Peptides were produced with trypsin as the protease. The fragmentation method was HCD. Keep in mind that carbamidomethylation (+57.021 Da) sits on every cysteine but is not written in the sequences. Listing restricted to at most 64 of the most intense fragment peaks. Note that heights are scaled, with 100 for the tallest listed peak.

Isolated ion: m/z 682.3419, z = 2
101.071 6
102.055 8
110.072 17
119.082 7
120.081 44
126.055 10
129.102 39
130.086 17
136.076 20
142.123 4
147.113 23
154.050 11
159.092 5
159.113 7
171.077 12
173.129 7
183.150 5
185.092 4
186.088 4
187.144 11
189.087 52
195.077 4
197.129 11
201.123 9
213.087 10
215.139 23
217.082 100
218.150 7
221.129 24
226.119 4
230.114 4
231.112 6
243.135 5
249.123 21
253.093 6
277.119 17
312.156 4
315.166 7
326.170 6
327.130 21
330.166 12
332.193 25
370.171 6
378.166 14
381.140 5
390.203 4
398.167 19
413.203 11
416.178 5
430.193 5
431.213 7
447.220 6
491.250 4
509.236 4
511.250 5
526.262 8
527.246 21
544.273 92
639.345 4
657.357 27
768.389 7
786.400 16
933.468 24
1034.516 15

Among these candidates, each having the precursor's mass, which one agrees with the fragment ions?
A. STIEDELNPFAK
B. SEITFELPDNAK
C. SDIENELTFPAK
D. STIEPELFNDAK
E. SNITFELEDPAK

B. Series b and y, matched ions: 5 for A, 12 for B, 2 for C, 6 for D and 3 for E.

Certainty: 99%
Fragment ions:
147.11	y1
218.15	y2
332.19	y3
447.22	y4
544.27	y5
657.36	y6
786.40	y7
933.47	y8
1034.52	y9
217.08	b2
330.17	b3
431.21	b4
129.10	y1-H2O
130.09	y1-NH3
201.12	y2-NH3
315.17	y3-NH3
430.19	y4-NH3
526.26	y5-H2O
527.25	y5-NH3
639.35	y6-H2O
768.39	y7-H2O
312.16	b3-H2O
413.20	b4-H2O
189.09	a2
185.09	int. PD-CO
186.09	int. NA
187.14	int. IT-CO
197.13	int. IT-H2O
213.09	int. PD
215.14	int. IT
221.13	int. TF-CO
231.11	int. TF-H2O
243.14	int. EI
249.12	int. TF
277.12	int. FE
326.17	int. LPD
327.13	int. PDN
378.17	int. TFE
390.20	int. FEL
398.17	int. PDNA
491.25	int. EITF
102.06	imm E
120.08	imm F